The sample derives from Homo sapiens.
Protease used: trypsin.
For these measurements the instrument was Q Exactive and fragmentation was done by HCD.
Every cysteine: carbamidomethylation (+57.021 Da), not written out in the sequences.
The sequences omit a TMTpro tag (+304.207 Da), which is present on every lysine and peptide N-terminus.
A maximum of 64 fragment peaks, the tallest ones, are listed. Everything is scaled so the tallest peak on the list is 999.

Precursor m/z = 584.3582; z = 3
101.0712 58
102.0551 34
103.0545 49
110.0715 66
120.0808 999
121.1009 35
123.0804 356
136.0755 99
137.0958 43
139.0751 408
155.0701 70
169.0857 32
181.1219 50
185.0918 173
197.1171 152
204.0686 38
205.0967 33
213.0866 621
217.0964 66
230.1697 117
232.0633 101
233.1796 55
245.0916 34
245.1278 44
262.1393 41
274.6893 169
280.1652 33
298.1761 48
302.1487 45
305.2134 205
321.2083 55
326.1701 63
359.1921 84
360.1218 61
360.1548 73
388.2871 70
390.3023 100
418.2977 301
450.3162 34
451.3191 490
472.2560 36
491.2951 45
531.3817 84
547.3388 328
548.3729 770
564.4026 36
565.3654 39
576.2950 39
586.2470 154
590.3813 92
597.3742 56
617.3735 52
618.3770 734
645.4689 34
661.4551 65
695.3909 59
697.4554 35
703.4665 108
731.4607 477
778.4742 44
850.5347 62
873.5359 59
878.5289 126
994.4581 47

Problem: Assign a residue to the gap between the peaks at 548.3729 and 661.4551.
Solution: The separation is 113.0822, consistent with leucine or isoleucine (L/I) at residue mass 113.0841.

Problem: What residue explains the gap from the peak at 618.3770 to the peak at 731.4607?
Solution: It works out to 113.0837, which fits leucine or isoleucine (L/I) (residue mass 113.0841).

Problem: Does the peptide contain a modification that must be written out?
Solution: No, none to report.

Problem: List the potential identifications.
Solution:
#1 LEALFPDLPK - 0.99

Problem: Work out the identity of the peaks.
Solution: 451.3191 is y1 | 548.3729 is y2 | 274.6893 is y2^2 | 661.4551 is y3 | 873.5359 is y5 | 418.2977 is b1 | 547.3388 is b2 | 618.3770 is b3 | 731.4607 is b4 | 878.5289 is b5 | 390.3023 is a1 | 590.3813 is a3 | 703.4665 is a4 | 850.5347 is a5 | 185.0918 is int PD-CO | 213.0866 is int PD | 245.1278 is int FP | 326.1701 is int PDL | 360.1548 is int FPD | 102.0551 is immonium E | 120.0808 is immonium F | 305.2134 is tag ion

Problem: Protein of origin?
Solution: Exopolyphosphatase PRUNE1 (PRUNE1, Q86TP1), residues 201 to 210.

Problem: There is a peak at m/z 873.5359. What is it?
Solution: Ion y5 is the peak at m/z 873.5359: the last 5 residues (PDLPK), charge 1+.

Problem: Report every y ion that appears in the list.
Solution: y1, y2, y3 and y5.